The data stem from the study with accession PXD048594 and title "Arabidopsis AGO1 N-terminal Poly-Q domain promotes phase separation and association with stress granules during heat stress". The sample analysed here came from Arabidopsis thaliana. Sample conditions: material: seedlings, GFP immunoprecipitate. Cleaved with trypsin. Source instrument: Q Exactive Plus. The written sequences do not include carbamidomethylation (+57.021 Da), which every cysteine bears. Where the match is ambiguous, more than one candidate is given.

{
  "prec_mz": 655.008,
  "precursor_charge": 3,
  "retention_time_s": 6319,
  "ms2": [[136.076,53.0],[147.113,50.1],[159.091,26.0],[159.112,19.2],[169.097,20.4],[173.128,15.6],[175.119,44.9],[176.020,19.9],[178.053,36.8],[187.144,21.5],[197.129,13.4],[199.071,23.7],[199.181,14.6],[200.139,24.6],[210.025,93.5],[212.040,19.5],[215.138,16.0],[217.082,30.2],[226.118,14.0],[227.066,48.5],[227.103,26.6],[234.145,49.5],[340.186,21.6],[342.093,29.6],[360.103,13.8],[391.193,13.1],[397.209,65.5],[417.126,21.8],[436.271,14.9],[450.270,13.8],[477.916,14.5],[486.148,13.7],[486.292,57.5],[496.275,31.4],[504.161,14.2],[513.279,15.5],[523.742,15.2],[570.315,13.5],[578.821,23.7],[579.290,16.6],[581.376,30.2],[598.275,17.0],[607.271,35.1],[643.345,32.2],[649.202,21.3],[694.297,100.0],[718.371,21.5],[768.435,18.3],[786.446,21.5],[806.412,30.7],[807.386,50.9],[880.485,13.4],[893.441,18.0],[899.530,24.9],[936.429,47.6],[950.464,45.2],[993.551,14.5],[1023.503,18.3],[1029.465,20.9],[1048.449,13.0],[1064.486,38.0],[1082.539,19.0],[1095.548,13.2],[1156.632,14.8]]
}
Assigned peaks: 175.119 -> y1; 391.193 -> y3; 450.270 -> b8^2; 523.742 -> y9-H2O^2; 578.821 -> b10^2; 607.271 -> y5; 694.297 -> y6; 768.435 -> b7-H2O; 786.446 -> b7; 807.386 -> y7; 899.530 -> b8; 936.429 -> y8; 1064.486 -> y9; 1156.632 -> b10
Sequence: IKRAESTIQELSSESER
How sure: 0.99
Elemental formula: C80H139N25O32
Calculated monoisotopic mass: 1962.0018 Da
Intensity explained: 26%
Backbone bonds with an ion: 8 of 16
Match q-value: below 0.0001
Residues the ladder does not order: I1-T7, S13-E14, S15-E16